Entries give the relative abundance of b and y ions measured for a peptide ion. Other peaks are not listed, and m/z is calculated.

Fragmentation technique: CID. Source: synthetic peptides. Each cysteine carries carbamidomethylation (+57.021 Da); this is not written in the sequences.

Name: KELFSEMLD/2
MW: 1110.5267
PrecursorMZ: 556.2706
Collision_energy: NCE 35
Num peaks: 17
247.129 227 y2
258.145 29 b2
303.168 6 b5 2+
371.229 160 b3
378.169 110 y3
433.210 180 b7 2+
489.752 898 b8 2+
507.212 117 y4
518.297 421 b4
594.244 255 y5
605.329 150 b5
734.372 271 b6
741.312 152 y6
854.396 44 y7
865.412 999 b7
978.496 462 b8
983.439 15 y8

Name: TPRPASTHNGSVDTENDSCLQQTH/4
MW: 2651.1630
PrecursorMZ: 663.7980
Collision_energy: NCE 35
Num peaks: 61
193.095 1 y3 2+
199.108 2 b2
257.124 108 y2
262.153 1 b5 2+
283.484 1 b8 3+
305.669 12 b6 2+
313.666 43 y5 2+
321.498 1 b9 3+
355.209 6 b3
356.193 4 b7 2+
369.516 17 b11 3+
385.183 270 y3
393.682 94 y6 2+
402.539 7 b12 3+
424.722 23 b8 2+
437.198 151 y7 2+
452.262 1 b4
474.564 33 b14 3+
481.744 37 b9 2+
510.254 19 b10 2+
513.242 344 y4
517.578 54 b15 3+
523.299 5 b5
551.733 267 y9 2+
553.771 52 b11 2+
555.592 110 b16 3+
593.935 626 b17 3+
603.305 110 b12 2+
610.331 31 b6
616.254 30 y10 2+
622.945 687 b18 3+
626.326 375 y5
676.289 121 b19 3+
681.620 14 y18 3+
710.631 2 y19 3+
711.342 268 b14 2+
711.378 268 b7
734.310 2 y20 3+
773.826 5 y13 2+
775.863 999 b15 2+
786.356 312 y6
833.038 633 b23 3+
848.437 12 b8
851.046 4 y23 3+
873.388 228 y7
890.398 448 b17 2+
902.874 5 y16 2+
933.914 227 b18 2+
971.403 21 y17 2+
988.415 88 y8
1013.930 307 b19 2+
1021.927 1 y18 2+
1065.443 3 y19 2+
1100.962 1 y20 2+
1102.458 54 y9
1106.534 2 b11
1134.501 2 b21 2+
1198.530 1 b22 2+
1205.602 1 b12
1231.501 2 y10
1320.629 3 b13

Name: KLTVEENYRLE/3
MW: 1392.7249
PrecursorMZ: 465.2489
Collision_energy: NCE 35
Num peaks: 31
148.060 219 y1
172.121 3 b3 2+
209.126 6 y3 2+
221.655 2 b4 2+
242.186 199 b2
261.145 331 y2
286.176 223 b5 2+
290.658 249 y4 2+
343.234 205 b3
347.680 643 y5 2+
350.697 380 b6 2+
407.719 310 b7 2+
412.201 365 y6 2+
417.246 928 y3
442.302 883 b4
476.722 44 y7 2+
489.251 326 b8 2+
526.256 115 y8 2+
567.301 611 b9 2+
571.345 794 b5
576.780 165 y9 2+
580.309 999 y4
623.843 528 b10 2+
633.322 30 y10 2+
694.352 629 y5
700.388 394 b6
814.430 181 b7
823.394 99 y6
952.437 6 y7
977.494 1 b8
1051.505 1 y8

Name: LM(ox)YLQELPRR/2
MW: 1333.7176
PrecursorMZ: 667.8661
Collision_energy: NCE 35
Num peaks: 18
261.127 80 b2
331.220 18 y2
335.703 20 y5 2+
399.733 31 y6 2+
424.190 182 b3
428.273 254 y3
456.275 124 y7 2+
537.806 372 y8 2+
541.357 999 y4
580.810 65 b9 2+
611.324 96 y9 2+
670.399 10 y5
794.375 207 b6
798.458 86 y6
907.459 79 b7
911.542 45 y7
1074.605 46 y8
1160.613 201 b9

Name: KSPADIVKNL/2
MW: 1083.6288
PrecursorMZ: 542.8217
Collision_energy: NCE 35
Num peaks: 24
216.134 162 b2
246.145 273 y2
250.129 1 b5 2+
313.187 6 b3
351.213 1 y6 2+
356.205 26 b7 2+
374.240 311 y3
384.224 37 b4
386.732 3 y7 2+
420.253 50 b8 2+
435.258 421 y8 2+
473.308 199 y4
477.274 603 b9 2+
478.774 178 y9 2+
499.251 283 b5
586.392 232 y5
612.335 151 b6
701.419 121 y6
711.404 656 b7
772.456 64 y7
839.499 941 b8
869.509 999 y8
953.541 18 b9
956.541 620 y9

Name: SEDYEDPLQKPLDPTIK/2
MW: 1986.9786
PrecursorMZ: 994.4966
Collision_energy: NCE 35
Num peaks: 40
332.109 30 b3
361.245 11 y3
456.282 3 y8 2+
458.297 780 y4
495.172 40 b4
573.324 27 y5
576.853 3 y10 2+
603.270 3 b10 2+
624.215 42 b5
625.379 196 y11 2+
682.893 68 y12 2+
686.408 11 y6
708.338 1 b12 2+
739.242 205 b6
747.414 38 y13 2+
765.852 33 b13 2+
783.461 470 y7
814.378 3 b14 2+
828.946 219 y14 2+
836.294 6 b7
864.902 18 b15 2+
886.459 133 y15 2+
911.556 200 y8
921.444 69 b16 2+
949.379 88 b8
1039.615 30 y9
1077.437 183 b9
1152.699 16 y10
1205.532 67 b10
1249.751 673 y11
1302.585 6 b11
1364.778 85 y12
1415.669 54 b12
1493.821 21 y13
1530.696 999 b13
1627.749 4 b14
1656.884 2 y14
1728.796 13 b15
1771.911 2 y15
1841.880 20 b16

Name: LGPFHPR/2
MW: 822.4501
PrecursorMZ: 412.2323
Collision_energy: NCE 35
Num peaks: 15
171.113 14 b2
175.119 28 y1
268.166 5 b3
272.172 163 y2
278.653 7 y4 2+
325.176 1 b6 2+
327.180 999 y5 2+
355.690 401 y6 2+
409.231 1 y3
415.234 1 b4
552.293 118 b5
556.299 38 y4
649.346 6 b6
653.352 65 y5
710.373 35 y6

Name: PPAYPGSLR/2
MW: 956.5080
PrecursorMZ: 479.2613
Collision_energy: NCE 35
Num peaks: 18
175.119 23 y1
195.113 26 b2
265.158 30 y5 2+
266.150 32 b3
288.203 3 y2
346.690 41 y6 2+
375.235 4 y3
429.213 151 b4
430.735 999 y8 2+
432.257 48 y4
526.266 3 b5
529.309 464 y5
583.287 7 b6
670.320 11 b7
692.373 186 y6
763.410 184 y7
783.404 26 b8
860.462 244 y8

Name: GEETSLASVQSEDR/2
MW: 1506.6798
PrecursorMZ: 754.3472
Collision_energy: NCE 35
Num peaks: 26
290.146 59 y2
316.114 30 b3
410.693 1 y7 2+
417.162 49 b4
419.188 66 y3
502.754 11 y9 2+
504.194 45 b5
546.270 13 y10 2+
596.794 14 y11 2+
617.278 315 b6
634.279 655 y5
661.315 43 y12 2+
688.315 295 b7
733.348 259 y6
775.347 89 b8
820.380 999 y7
874.415 183 b9
891.417 884 y8
1002.474 141 b10
1004.501 257 y9
1089.506 42 b11
1091.533 167 y10
1192.580 84 y11
1218.548 34 b12
1321.623 8 y12
1333.575 26 b13

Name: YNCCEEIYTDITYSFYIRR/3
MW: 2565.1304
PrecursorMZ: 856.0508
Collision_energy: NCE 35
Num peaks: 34
278.114 39 b2
304.187 4 y4 2+
331.220 7 y2
377.722 6 y5 2+
421.238 24 y6 2+
438.144 44 b3
444.304 5 y3
502.769 15 y7 2+
553.293 27 y8 2+
598.175 16 b4
607.367 6 y4
609.835 106 y9 2+
667.349 49 y10 2+
717.872 121 y11 2+
727.217 32 b5
754.436 15 y5
799.404 510 y12 2+
841.468 116 y6
920.467 362 y14 2+
969.344 46 b7
984.989 407 y15 2+
1065.004 691 y16 2+
1105.579 19 y8
1132.407 5 b8
1145.019 999 y17 2+
1196.517 18 b18 2+
1202.041 65 y18 2+
1218.663 14 y9
1333.690 1 y10
1348.482 5 b10
1434.738 3 y11
1461.566 1 b11
1562.614 1 b12
1725.677 1 b13

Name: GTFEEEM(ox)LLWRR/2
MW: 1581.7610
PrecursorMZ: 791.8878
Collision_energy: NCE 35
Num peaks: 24
306.145 28 b3
331.220 58 y2
435.187 113 b4
445.755 470 y6 2+
510.276 859 y7 2+
517.299 215 y3
564.230 115 b5
574.798 999 y8 2+
630.383 254 y4
639.319 111 y9 2+
693.273 196 b6
704.832 183 b11 2+
712.853 336 y10 2+
743.468 576 y5
763.377 174 y11 2+
840.308 76 b7
890.503 348 y6
953.392 141 b8
1019.545 36 y7
1066.476 162 b9
1148.588 14 y8
1252.555 75 b10
1277.631 7 y9
1408.657 602 b11